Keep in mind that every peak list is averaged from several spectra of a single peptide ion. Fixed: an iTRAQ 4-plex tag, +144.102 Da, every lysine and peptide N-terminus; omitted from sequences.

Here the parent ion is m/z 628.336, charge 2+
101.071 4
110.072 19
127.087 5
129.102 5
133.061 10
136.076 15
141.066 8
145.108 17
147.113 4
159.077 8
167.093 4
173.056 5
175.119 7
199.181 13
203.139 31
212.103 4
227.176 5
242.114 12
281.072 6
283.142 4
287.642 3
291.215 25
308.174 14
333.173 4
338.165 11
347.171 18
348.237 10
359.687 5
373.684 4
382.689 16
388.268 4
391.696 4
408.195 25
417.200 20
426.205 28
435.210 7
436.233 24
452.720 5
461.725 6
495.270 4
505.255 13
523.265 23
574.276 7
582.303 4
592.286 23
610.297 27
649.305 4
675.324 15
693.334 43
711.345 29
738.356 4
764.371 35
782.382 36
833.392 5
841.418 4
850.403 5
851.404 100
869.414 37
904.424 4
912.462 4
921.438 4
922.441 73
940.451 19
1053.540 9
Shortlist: {"YQSSTASALIA": "99%"}
Mods: only the fixed ones | Molecular formula: C52[13C]3H90N13[15N]O19 | Monoisotopic mass: 1254.6578 Da | Share of listed intensity explained: 65%
Peak assignments: 851.404 (b7-H2O); 922.441 (b8-H2O); 693.334 (b5-H2O); 869.414 (b7); 782.382 (b6); 764.371 (b6-H2O); 203.139 (y2); 711.345 (b5); 610.297 (b4); 436.233 (b2); 523.265 (b3); 592.286 (b4-H2O); 940.451 (b8); 145.108 (intact tag); 136.076 (Y immonium); 308.174 (b1); 505.255 (b3-H2O); 199.181 (LI-CO internal); 1053.540 (b9); 141.066 (AS-H2O internal); 159.077 (AS internal); 227.176 (LI internal); 101.071 (Q immonium); 841.418 (a7); 912.462 (a8); 495.270 (a3); 582.303 (a4)

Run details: Origin (species): Plasmodium falciparum. Precursors were fragmented using HCD.